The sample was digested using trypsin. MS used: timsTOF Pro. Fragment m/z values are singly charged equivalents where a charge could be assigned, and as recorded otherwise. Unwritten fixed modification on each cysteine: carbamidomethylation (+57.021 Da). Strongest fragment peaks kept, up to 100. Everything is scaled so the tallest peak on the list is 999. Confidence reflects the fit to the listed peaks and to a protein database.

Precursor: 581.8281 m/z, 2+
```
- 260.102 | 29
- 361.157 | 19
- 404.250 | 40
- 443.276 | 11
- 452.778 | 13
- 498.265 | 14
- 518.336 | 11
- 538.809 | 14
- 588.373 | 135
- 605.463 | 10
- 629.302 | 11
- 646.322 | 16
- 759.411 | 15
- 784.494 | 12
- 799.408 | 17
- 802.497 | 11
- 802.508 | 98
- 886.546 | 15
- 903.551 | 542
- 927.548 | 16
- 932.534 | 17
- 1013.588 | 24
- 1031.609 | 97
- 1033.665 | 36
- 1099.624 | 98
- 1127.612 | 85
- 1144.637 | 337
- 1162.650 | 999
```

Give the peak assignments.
[(404.250, "y4"), (588.373, "y6"), (802.508, "y7"), (903.551, "y8"), (1031.609, "y9"), (260.102, "b2"), (361.157, "b3"), (646.322, "b5"), (759.411, "b6"), (784.494, "y7-H2O"), (443.276, "y8-H2O++"), (1013.588, "y9-H2O"), (629.302, "b5-NH3"), (799.408, "b7-NH3"), (1162.650, "precursor")]

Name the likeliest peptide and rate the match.
MQTK[+86.0368]ALGSLK - 90%

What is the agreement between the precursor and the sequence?
Theoretical m/z = 581.8286, thus error = -0.9 ppm.

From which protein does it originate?
von Willebrand factor A domain-containing protein 5A (Vwa5a, Q99KC8), residues 450 to 459.

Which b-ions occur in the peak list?
b2, b3, b5 and b6.

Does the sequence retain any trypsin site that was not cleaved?
There are none.